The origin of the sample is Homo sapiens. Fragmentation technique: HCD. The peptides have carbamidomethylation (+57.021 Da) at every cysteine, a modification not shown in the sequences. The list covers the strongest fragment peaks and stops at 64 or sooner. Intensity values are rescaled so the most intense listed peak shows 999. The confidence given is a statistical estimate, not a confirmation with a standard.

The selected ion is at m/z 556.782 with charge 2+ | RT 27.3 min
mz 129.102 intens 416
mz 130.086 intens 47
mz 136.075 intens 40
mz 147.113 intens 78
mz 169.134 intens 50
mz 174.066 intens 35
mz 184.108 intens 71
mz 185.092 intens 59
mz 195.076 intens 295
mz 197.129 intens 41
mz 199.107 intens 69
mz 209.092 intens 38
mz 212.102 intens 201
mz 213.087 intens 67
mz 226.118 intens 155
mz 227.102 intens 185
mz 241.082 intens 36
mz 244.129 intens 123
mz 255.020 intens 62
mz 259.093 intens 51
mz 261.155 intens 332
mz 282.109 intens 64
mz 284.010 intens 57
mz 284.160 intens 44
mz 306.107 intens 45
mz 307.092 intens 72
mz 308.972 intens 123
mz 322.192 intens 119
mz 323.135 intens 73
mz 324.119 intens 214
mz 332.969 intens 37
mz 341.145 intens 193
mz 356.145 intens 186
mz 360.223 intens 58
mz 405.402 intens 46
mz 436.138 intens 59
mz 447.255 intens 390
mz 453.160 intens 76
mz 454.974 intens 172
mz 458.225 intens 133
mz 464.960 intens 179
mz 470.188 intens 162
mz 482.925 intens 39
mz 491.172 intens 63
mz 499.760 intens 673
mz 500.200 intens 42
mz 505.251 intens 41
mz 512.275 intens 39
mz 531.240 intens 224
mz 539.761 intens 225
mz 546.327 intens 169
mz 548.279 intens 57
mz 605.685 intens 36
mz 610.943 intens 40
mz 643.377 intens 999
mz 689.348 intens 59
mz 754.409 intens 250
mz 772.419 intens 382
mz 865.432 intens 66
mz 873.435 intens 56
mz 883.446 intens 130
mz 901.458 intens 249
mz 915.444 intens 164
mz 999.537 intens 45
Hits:
#1 NPEEPVSVNK (firm)
Mods: none | Elemental formula: C47H77N13O18 | Cleavages seen: 9 of 9
Assignments: 643.377 = y6+; 499.760 = y9++; 129.102 = y1-H2O+; 447.255 = y4+; 772.419 = y7+; 261.155 = y2+; 195.076 = b2-NH3+; 754.409 = y7-H2O+; 901.458 = y8+; 324.119 = b3-NH3+; 212.102 = b2+; 341.145 = b3+; 356.145 = internal-PEE; 227.102 = internal-PE; 546.327 = y5+; 470.188 = b4+; 883.446 = y8-H2O+; 244.129 = y2-NH3+; 322.192 = y6++; 147.113 = y1+; 453.160 = b4-NH3+; 323.135 = b3-H2O+; 184.108 = a2+; 199.107 = internal-PE-CO; 360.223 = y3+; 259.093 = internal-EE; 169.134 = internal-PV-CO; 130.086 = y1-NH3+; 284.160 = internal-PVS; 197.129 = internal-PV; 209.092 = internal-PE-H2O; 241.082 = internal-EE-H2O